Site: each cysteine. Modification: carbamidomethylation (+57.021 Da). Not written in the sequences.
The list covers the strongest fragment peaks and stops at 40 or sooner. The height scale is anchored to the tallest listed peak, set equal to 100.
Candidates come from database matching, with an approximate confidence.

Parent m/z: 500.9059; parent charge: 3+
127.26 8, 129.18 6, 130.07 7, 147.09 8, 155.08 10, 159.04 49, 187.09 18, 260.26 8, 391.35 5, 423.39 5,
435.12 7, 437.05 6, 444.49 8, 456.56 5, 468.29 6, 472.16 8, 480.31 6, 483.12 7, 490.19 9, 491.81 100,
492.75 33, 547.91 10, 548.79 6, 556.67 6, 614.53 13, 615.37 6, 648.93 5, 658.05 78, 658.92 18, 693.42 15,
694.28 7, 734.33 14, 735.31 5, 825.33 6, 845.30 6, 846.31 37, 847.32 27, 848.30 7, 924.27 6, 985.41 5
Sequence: DASDQHIEDVMLK (prob. 99%)
Theoretical neutral mass: 1499.6926 Da
Error: +2.2 ppm
Protein's organism: Sus scrofa
Neutral mass: 1499.696 Da
Fragment assignments:
y11++: 658.05
a2: 159.04
b2: 187.09
y12++: 693.42
y6: 734.33
y10++: 614.53
y9-H2O++: 547.91
y4: 490.19
y1: 147.09
y2: 260.26
y1-NH3: 130.07
y9++: 556.67
y6 13C: 735.31
y3: 391.35
y11-H2O++: 648.93

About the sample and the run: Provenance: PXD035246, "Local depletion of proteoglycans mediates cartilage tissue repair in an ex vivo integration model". organism=Sus scrofa domesticus. Sample conditions: material: articular cartilage explant; medium: SILAC DMEM with 10% dialyzed FBS, heavy arginine and lysine. The protease used was trypsin. MS2 spectra: HCD, acquired on Orbitrap Fusion Lumos. Fragment tolerance: 0.5 m/z.